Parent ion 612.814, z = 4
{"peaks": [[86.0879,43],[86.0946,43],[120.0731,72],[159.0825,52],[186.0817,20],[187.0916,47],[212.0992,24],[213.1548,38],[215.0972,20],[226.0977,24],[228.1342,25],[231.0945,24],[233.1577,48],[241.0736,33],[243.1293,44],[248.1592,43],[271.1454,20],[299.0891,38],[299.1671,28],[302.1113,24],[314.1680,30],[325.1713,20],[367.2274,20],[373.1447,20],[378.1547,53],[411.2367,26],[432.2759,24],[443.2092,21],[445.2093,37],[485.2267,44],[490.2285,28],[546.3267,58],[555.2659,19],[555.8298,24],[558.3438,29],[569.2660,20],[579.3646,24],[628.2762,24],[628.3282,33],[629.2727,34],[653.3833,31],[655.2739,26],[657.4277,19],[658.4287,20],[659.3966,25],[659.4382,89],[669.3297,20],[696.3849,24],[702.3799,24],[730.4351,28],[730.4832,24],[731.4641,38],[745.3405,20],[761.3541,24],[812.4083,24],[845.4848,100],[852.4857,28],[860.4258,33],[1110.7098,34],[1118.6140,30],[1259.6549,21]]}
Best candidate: LFNDSSPVVLEESWDALNAITK - high, 90%
Elemental formula: C110H170N26O37
Matched intensity: 21%
Bonds covered: 9 of 21
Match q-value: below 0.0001
Residues whose order the peaks leave open: L1-D4, S5-P7, V9-W14, A19-I20, T21-K22
Ions assigned: [(86.0946, "imm. L/I"), (248.1592, "y(2)"), (432.2759, "y(4)"), (490.2285, "b(4)"), (546.3267, "y(5)"), (659.3966, "y(6)"), (730.4351, "y(7)"), (761.3541, "b(7)"), (845.4848, "y(8)"), (860.4258, "b(8)")]

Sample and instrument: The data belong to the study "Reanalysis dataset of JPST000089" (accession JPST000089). The sample material stems from Homo sapiens. Recorded for this sample: strain: TIG-120; material: dermal fibroblast cells. The protein sample was treated with trypsin for digestion. The mass spectrometer used for acquisition was TripleTOF 5600.